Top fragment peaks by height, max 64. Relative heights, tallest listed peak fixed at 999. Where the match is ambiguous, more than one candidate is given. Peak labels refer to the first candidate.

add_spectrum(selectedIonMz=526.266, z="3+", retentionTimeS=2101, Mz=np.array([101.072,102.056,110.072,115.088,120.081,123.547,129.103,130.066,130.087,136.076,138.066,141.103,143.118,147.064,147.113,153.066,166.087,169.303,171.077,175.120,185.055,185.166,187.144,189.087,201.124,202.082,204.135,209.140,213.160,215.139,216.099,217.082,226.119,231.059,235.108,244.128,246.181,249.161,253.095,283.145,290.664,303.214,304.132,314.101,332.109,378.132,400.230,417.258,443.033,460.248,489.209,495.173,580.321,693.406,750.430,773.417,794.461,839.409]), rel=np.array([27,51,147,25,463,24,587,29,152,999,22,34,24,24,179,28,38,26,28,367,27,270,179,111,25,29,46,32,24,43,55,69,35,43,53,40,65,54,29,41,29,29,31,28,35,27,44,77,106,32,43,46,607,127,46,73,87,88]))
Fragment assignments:
y1 +R	175.120
y2 +K	303.214
y3 +N	417.258
y4 +Y	580.321
y4++	290.664
y5 +I	693.406
b2 +KD	244.128
y3-NH3	400.230
b2-H2O	226.119
b3-H2O++	171.077
int. TI-CO	187.144
int. TI	215.139
int. NT	216.099
int. DD	231.059
int. DDF	378.132
imm F	120.081
imm Y	136.076
Suggested sequence: KDDFYNTIYNKR [confident, 99%]
Theoretical neutral mass: 1575.7682 Da
Explained intensity: 52%
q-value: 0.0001
Neutral mass: 1575.776 Da
Residues the ladder does not order: K1-D2, D3-T7

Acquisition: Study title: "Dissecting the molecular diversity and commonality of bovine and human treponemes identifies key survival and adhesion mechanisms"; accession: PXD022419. Sample conditions: material: cell pellet. The peptides result from digestion with trypsin. Data were collected on Q Exactive.